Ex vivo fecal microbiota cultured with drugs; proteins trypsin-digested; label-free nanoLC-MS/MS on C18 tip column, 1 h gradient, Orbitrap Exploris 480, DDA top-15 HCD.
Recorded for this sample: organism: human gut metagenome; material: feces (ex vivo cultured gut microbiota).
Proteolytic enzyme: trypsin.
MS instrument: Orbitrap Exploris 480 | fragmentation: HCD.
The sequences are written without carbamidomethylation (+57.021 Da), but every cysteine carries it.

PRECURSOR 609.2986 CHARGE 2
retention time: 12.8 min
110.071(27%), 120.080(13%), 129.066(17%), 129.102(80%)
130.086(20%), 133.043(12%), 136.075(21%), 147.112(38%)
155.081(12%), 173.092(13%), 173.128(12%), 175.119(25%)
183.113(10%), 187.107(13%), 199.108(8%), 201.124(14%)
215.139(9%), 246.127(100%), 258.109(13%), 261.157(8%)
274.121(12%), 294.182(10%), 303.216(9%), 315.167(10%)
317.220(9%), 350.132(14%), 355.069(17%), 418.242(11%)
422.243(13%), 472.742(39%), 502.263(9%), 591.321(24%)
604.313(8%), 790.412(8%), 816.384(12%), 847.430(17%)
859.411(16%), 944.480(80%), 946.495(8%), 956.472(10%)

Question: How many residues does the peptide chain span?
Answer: Number of residues: 11.

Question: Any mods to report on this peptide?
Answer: Modifications to report: none.

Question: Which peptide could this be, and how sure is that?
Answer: {"CIPGSVADDRK": "high, 99%"}

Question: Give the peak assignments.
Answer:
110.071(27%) ?, 120.080(13%) ?, 129.066(17%) ?, 129.102(80%) y1-18
130.086(20%) y1-17, 133.043(12%) a1, 136.075(21%) ?, 147.112(38%) y1
155.081(12%) internal PG, 173.092(13%) ?, 173.128(12%) ?, 175.119(25%) ?
183.113(10%) ?, 187.107(13%) internal SV, 199.108(8%) ?, 201.124(14%) ?
215.139(9%) ?, 246.127(100%) a2, 258.109(13%) ?, 261.157(8%) ?
274.121(12%) b2, 294.182(10%) ?, 303.216(9%) y2, 315.167(10%) internal GSVA
317.220(9%) ?, 350.132(14%) ?, 355.069(17%) ?, 418.242(11%) y3
422.243(13%) ?, 472.742(39%) y9(2+), 502.263(9%) ?, 591.321(24%) ?
604.313(8%) y5, 790.412(8%) y7, 816.384(12%) ?, 847.430(17%) y8
859.411(16%) ?, 944.480(80%) y9, 946.495(8%) ?, 956.472(10%) ?

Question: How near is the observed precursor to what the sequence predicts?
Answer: m/z calculated: 609.3008. Resulting error: -3.6 ppm.